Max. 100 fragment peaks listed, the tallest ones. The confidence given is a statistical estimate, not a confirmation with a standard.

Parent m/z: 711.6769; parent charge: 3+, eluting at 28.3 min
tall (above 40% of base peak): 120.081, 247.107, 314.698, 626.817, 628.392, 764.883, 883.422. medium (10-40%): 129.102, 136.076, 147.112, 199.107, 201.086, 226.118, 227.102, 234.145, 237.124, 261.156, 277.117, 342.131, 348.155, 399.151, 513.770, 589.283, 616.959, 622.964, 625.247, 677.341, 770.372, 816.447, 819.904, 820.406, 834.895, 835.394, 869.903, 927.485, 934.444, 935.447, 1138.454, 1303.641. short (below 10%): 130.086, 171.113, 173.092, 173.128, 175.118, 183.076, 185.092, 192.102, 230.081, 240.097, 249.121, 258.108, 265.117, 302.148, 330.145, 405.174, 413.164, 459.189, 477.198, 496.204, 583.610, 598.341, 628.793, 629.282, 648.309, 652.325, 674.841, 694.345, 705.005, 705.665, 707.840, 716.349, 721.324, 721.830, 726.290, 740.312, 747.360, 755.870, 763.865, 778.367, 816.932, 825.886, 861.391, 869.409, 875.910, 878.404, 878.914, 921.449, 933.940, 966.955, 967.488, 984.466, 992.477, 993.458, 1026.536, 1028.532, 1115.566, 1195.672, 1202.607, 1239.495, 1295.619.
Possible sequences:
#1 EAFEQPQTSSTPPRDLDSK, probability 99%
Modifications: none | Share of listed intensity explained: 27% | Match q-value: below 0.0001 | Precursor neutral mass: 2132.009 Da | Order not shown by the fragments: E1-A2, P12-D17
Peak identities:
ion	m/z
imm F	120.081
y(1)-18	129.102
y(1)-17	130.086
y(1)	147.112
a(2)	173.092
b(2)-18	183.076
b(2)	201.086
y(2)	234.145
b(3)-18	330.145
b(3)	348.155
internal-FEQ	405.174
b(4)-18	459.189
b(4)	477.198
y(12)^2	652.325
internal-PPRDLD	694.345
p-18^3	705.665
y(13)-17^2	707.840
y(13)^2	716.349
y(14)-18^2	755.870
y(14)^2	764.883
y(15)-18^2	819.904
y(15)-17^2	820.406
y(8)	927.485
y(17)^2	966.955
y(9)	1028.532
y(10)	1115.566
y(11)	1202.607
y(12)	1303.641

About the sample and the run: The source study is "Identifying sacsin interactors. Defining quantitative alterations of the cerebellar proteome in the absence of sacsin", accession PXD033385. The study's record names Homo sapiens and Mus musculus. Experimental condition: strain: C57BL/6; material: cerebellum; genotype: wild type; extract: whole tissue lysate (8 M urea); method: Orbitrap Exploris 480. The protease here was trypsin. Fragmentation | HCD.